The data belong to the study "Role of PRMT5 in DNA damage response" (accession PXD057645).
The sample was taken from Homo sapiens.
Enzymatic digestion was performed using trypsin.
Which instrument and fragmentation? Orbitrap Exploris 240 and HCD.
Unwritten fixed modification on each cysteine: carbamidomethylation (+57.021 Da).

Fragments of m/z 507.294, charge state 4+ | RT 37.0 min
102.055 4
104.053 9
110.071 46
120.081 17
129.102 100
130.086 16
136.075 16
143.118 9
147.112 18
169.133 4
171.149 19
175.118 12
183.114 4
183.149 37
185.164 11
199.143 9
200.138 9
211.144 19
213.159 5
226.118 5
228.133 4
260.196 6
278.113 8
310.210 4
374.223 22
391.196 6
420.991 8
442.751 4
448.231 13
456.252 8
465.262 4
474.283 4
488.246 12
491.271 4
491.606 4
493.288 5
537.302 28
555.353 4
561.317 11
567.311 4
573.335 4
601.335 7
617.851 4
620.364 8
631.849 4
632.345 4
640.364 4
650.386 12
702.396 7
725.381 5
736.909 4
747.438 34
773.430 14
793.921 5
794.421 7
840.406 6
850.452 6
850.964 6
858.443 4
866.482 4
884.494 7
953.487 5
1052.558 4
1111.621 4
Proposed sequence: KVVLDTMKNIHPIYNIK (very high)
PTMs: none; Elemental formula: C93H156N24O24S; Intensity explained: 71%; Backbone bonds with an ion: 11 of 16; Protein: KRR1 small subunit processome component homolog (KRR1, Q13601); Organism: Homo sapiens; Measured neutral mass: 2025.147 Da; Stretches of unproven order: K1-V3, T6-M7, N9-I10, Y14-N15
Peak labels: [(147.112, "y1"), (260.196, "y2"), (537.302, "y4"), (650.386, "y5"), (747.438, "y6"), (374.223, "y6++"), (884.494, "y7"), (442.751, "y7++"), (1111.621, "y9"), (620.364, "y10++"), (491.271, "y12+++"), (793.921, "y13++"), (850.452, "y14++"), (567.311, "y14+++"), (555.353, "b5"), (640.364, "b11++"), (129.102, "y1-H2O"), (130.086, "y1-NH3"), (211.144, "b2-NH3"), (310.210, "b3-NH3"), (631.849, "b11-NH3++"), (736.909, "b13-NH3++"), (171.149, "internal VV-CO"), (185.164, "internal VL-CO"), (199.143, "internal VV"), (200.138, "internal NI-CO"), (213.159, "internal VL"), (228.133, "internal NI"), (278.113, "internal YN"), (391.196, "internal IYN"), (488.246, "internal PIYN"), (493.288, "internal KNIH"), (601.335, "internal PIYNI"), (104.053, "Imm-M"), (110.071, "Imm-H"), (136.075, "Imm-Y"), (491.606, "y12+++ M+1"), (632.345, "b11-NH3++ M+1"), (794.421, "y13++ M+1")]